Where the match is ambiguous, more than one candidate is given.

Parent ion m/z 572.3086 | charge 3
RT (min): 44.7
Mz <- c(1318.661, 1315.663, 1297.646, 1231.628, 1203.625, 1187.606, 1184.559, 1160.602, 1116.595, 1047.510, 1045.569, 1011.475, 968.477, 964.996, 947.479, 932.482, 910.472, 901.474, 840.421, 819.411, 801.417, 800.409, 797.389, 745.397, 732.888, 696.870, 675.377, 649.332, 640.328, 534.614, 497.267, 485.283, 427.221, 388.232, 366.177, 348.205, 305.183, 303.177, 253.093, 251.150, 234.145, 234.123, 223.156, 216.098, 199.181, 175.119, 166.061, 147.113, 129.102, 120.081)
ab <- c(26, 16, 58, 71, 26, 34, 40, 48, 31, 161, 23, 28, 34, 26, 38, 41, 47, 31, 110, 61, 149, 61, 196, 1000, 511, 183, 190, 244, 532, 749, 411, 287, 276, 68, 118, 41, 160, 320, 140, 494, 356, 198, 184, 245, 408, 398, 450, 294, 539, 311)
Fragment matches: y1+ +K = 147.113, y2+ +S = 234.145, y3+ +A = 305.183, y12++ = 675.377, y13++ +D = 732.888, y14++ +H = 801.417, y14+++ = 534.614, b2+ +IH = 251.150, b3+ +D = 366.177, b11+ = 1297.646, b11++ = 649.332, y1-H2O+ = 129.102, b11-H2O++ = 640.328, b12-H2O++ = 696.870, a2+ = 223.156
Rank 1: IHDLALRADYEIASK (99%)
Formula: C76H123N21O24 | Error: -0.6 ppm | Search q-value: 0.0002 | Protein: Putative RNA-binding protein Luc7-like 1 (Luc7l, Q9CYI4) | Position in protein: 62-76 | Protein's organism: Mus musculus

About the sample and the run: The sample comes from Mus musculus. The sample: material: nuclear extract; extract: GFP-trap immunoprecipitate. The digestion used trypsin. These are HCD spectra acquired on Q Exactive HF-X.